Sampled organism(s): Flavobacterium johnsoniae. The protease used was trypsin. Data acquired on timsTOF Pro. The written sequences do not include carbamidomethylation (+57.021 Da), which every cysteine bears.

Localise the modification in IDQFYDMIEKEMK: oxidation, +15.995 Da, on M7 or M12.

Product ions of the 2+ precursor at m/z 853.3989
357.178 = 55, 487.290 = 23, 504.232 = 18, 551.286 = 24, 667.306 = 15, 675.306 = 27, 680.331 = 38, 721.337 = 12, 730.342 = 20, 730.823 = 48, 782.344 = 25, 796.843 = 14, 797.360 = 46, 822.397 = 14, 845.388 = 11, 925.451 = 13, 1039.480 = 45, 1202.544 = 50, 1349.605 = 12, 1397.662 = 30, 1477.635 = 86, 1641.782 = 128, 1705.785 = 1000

Putting the modification on M12 matches y4 at 551.286 and y5 at 680.331; putting it on M7 does not. The site is M12, that is, IDQFYDMIEKEM[Oxidation]K.

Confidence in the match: firm
Assigned peaks:
551.29 y4
680.33 y5
1039.48 y8
1202.54 y9
1349.61 y10
675.31 y10(2+)
796.84 y12(2+)
357.18 b3
667.31 b5
782.34 b6
487.29 y4-CH4SO
730.34 y11-H2O(2+)
730.82 y11-NH3(2+)
1705.79 precursor